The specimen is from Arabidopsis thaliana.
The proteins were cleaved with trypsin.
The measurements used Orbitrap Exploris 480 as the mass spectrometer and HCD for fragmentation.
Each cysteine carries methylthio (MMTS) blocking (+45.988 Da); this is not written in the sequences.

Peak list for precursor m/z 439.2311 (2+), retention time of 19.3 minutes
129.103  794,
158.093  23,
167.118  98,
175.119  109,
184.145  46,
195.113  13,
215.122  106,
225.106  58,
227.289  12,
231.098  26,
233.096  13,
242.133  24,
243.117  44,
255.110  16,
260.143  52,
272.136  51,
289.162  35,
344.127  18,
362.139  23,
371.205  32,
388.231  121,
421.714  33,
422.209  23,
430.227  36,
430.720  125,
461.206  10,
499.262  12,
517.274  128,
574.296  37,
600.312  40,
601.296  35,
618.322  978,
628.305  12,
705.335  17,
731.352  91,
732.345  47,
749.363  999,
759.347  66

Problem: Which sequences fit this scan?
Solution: {"KMTEVNR": "99%"}

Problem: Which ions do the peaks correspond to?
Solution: 158.093 y1-NH3, 175.119 y1, 231.098 internal TE, 233.096 internal MT, 242.133 b2-H2O, 243.117 b2-NH3, 260.143 b2, 272.136 y2-NH3, 289.162 y2, 344.127 internal MTE-H2O, 362.139 internal MTE, 371.205 y3-NH3, 388.231 y3, 430.227 prec-H2O²⁺, 430.720 prec-NH3²⁺, 461.206 internal MTEV, 499.262 y4-H2O, 517.274 y4, 600.312 y5-H2O, 601.296 y5-NH3, 618.322 y5, 731.352 y6-H2O, 749.363 y6

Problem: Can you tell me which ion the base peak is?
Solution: That peak, m/z 749.363, is y6: the last 6 residues (MTEVNR), charge 1+.

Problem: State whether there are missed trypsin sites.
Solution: Missed cleavage count: 1; located after K1.